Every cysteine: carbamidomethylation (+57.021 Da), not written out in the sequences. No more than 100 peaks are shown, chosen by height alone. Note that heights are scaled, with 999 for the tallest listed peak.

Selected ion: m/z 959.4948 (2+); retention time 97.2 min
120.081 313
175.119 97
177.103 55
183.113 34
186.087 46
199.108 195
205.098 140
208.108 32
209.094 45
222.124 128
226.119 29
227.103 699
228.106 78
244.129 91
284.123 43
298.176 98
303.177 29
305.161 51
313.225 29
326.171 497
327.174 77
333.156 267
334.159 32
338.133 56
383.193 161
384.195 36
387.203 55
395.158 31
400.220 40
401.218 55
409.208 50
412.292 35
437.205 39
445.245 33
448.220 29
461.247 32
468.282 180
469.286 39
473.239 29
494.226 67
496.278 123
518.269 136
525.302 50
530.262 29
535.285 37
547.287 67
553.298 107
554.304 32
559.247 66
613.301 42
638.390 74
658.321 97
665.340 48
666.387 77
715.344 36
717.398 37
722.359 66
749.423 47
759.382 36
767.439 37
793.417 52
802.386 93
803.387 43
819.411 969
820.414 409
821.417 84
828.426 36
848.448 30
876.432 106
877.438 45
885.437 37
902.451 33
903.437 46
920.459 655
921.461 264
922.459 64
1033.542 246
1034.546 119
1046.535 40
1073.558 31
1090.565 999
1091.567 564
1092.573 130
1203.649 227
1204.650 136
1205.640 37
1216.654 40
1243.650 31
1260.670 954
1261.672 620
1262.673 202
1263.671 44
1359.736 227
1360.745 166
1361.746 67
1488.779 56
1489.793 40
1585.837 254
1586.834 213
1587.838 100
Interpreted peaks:
  120.081 F immonium
  175.119 y1
  177.103 a2
  186.087 internal GQ
  199.108 internal TP
  205.098 b2
  209.094 internal PE-H2O
  226.119 internal QP
  227.103 internal PE
  228.106 internal PE M+1
  303.177 y2
  305.161 a3
  326.171 internal PEV
  327.174 internal PEV M+1
  333.156 b3
  334.159 b3 M+1
  383.193 internal PEVG
  384.195 internal PEVG M+1
  387.203 y3-NH3
  461.247 y4
  496.278 internal PEVGL
  518.269 y5
  553.298 internal PEVGLG
  554.304 internal PEVGLG M+1
  559.247 b5
  658.321 b6
  665.340 y6
  715.344 b7
  722.359 y7
  793.417 y16++
  802.386 y8-NH3
  803.387 y8-NH3 M+1
  819.411 y8
  820.414 y8 M+1
  821.417 y8 M+2
  828.426 b8
  848.448 y17-H2O++
  902.451 y9-H2O
  903.437 y9-NH3
  920.459 y9
  921.461 y9 M+1
  922.459 y9 M+2
  1033.542 y10
  1034.546 y10 M+1
  1090.565 y11
  1091.567 y11 M+1
  1092.573 y11 M+2
  1203.649 y12
  1204.650 y12 M+1
  1243.650 y13-NH3
  1260.670 y13
  1261.672 y13 M+1
  1262.673 y13 M+2
  1263.671 y13 M+3
  1359.736 y14
  1360.745 y14 M+1
  1361.746 y14 M+2
  1488.779 y15
  1489.793 y15 M+1
  1585.837 y16
  1586.834 y16 M+1
  1587.838 y16 M+2
Proposed peptide: FGQPEVGLGITPGFGGTQR (confidence 99%)
Formula: C86H132N24O26
Calculated mass: 1916.9745 Da
Error: +0.3 ppm
Bonds covered: 16 of 18
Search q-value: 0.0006
Stretches of unproven order: F1-G2, G16-T17

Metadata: Sample details: organism: Clostridium kluyveri-dominated enrichment culture; material: cell pellet; medium: mineral medium. Digestion of the proteins employed trypsin. Fragment spectra were generated by HCD and measured on Q Exactive.